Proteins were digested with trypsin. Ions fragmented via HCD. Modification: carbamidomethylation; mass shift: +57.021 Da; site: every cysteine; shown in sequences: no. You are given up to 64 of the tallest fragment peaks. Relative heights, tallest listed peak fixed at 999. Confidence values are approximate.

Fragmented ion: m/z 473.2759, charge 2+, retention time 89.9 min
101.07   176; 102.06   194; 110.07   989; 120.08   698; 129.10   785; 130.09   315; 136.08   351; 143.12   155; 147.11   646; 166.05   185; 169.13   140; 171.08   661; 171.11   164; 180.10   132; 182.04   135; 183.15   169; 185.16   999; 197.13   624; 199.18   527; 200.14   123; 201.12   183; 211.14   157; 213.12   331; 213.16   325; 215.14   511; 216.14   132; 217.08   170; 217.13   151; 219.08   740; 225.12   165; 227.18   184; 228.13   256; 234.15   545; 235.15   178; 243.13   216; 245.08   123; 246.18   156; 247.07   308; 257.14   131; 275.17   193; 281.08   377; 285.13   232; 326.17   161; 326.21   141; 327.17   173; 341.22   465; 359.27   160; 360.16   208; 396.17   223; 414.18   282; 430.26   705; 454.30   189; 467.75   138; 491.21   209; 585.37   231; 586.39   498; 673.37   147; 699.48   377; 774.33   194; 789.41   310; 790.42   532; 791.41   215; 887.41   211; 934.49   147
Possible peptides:
- DMIVQLVK, confident, 98%
Calculated monoisotopic mass: 944.5365 Da
Precursor error: +0.8 ppm
Matched intensity: 22%
Cleavages seen: 5 of 7
Precursor neutral mass: 944.537 Da
Assignments:
  101.07 immonium Q
  129.10 y1-H2O
  130.09 y1-NH3
  147.11 y1
  219.08 a2
  246.18 y2
  247.07 b2
  359.27 y3
  360.16 b3
  586.39 y5
  699.48 y6